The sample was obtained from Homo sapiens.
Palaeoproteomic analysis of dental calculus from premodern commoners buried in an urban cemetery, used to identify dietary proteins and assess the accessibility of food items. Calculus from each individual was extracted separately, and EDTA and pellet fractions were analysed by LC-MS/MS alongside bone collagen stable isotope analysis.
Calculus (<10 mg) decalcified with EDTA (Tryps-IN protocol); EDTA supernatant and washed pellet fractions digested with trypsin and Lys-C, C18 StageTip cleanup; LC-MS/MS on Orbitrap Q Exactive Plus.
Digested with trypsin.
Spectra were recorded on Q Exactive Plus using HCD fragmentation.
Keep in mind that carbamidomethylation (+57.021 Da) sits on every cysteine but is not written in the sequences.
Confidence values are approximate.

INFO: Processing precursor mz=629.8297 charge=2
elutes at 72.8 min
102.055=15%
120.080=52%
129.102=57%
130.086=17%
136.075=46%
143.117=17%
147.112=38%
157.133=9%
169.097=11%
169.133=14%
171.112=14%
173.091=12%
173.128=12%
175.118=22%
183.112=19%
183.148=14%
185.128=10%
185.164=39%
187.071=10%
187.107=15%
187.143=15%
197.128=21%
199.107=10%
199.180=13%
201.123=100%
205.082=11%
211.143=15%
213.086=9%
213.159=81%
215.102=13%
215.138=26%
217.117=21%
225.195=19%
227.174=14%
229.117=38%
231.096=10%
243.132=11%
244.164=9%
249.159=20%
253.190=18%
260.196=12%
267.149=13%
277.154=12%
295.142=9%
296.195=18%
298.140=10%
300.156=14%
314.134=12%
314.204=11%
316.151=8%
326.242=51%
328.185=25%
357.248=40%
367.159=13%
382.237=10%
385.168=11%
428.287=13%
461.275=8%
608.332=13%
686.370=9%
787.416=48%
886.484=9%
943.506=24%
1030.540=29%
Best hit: DLSGVTEEAPLK [0.99]
Molecular formula: C54H91N13O21
Precursor mass error: -0.3 ppm
Bonds covered: 9 of 11
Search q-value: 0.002
Protein's organism: Homo sapiens
Termini: one end was not made by the enzyme
Residues the ladder does not order: D1-L2
Peak assignments: 201.123 = a2+, 129.102 = y1-H2O+, 787.416 = y7+, 357.248 = y3+, 229.117 = b2+, 147.112 = y1+, 1030.540 = y10+, 943.506 = y9+, 130.086 = y1-NH3+, 102.055 = imm E, 428.287 = y4+, 260.196 = y2+, 298.140 = b3-H2O+, 886.484 = y8+, 686.370 = y6+, 316.151 = b3+